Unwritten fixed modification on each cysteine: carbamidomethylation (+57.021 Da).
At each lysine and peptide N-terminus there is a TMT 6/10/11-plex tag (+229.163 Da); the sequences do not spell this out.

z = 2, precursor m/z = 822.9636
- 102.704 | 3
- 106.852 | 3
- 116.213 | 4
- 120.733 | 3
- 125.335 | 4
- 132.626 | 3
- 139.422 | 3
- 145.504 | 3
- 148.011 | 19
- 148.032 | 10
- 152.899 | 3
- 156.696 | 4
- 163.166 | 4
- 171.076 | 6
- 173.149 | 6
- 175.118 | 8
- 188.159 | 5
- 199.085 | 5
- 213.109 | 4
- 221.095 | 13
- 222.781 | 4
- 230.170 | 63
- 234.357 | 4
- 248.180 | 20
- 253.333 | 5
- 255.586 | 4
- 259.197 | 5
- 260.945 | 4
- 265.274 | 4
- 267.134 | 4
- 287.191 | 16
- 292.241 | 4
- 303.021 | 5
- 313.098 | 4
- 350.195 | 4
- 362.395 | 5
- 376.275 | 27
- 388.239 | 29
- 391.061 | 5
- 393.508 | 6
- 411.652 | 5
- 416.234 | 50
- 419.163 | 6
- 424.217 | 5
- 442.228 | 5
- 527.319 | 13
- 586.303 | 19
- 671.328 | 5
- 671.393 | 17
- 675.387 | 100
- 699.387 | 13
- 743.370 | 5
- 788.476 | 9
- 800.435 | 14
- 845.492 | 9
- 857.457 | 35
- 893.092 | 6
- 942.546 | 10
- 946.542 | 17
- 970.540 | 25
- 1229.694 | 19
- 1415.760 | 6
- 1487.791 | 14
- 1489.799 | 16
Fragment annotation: y1 +K = 376.275, y4 +P[Oxidation]GE = 675.387, y5 +L = 788.476, y6 +G = 845.492, y7 +T = 946.542, y10 +P[Oxidation]GI = 1229.694, b1 +G = 287.191, b2 +E = 416.234, b4 +P[Oxidation]G = 586.303, b5 +I = 699.387, b6 +T = 800.435, b7 +G = 857.457, b8 +L = 970.540, a1 = 259.197, a2 = 388.239, a5 = 671.393, a8 = 942.546, P[Oxidation]G internal = 171.076, P[Oxidation]GITG internal = 442.228, tag ion = 230.170
Proposed sequence: GEP[Oxidation]GITGLP[Oxidation]GEK
Estimated confidence: 75%
Not ruled out: none found
Measured neutral mass: 1643.913 Da

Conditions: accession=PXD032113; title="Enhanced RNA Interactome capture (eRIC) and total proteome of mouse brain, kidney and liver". This sample is of Mus musculus origin. Sample conditions: strain: C57BL/6J; genotype: wild type. Digestion: trypsin. What were the spectra measured on? Orbitrap Fusion Lumos.